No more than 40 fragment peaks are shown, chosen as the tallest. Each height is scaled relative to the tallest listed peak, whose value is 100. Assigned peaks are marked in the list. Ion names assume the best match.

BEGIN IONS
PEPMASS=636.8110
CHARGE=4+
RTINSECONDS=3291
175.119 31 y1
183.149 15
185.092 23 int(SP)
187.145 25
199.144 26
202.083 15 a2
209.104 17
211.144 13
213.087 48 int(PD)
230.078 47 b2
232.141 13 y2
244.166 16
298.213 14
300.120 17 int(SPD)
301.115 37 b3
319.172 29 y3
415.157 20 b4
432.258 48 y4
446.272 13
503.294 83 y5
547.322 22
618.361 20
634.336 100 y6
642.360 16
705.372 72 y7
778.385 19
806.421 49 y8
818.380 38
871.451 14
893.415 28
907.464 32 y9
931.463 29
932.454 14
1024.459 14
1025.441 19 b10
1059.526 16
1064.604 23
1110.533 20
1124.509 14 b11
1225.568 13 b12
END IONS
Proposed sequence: NDANPATHGFVTSPDITTAMAISGR, 0.99
Theoretical neutral mass: 2543.2075 Da | Bonds covered: 15 of 24 | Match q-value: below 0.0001 | Neutral mass: 2543.215 Da
Apparently also in the isolation window: VVVLGAGDTAMDC(cam)ATSALR, 3+, precursor 636.32. Ions: b2 199.144, b3 298.213, y4 446.272, y5 547.322, y6 618.361, y7 778.385, y8 893.415, y9 1024.459

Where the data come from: Protease: trypsin. Acquired with HCD fragmentation.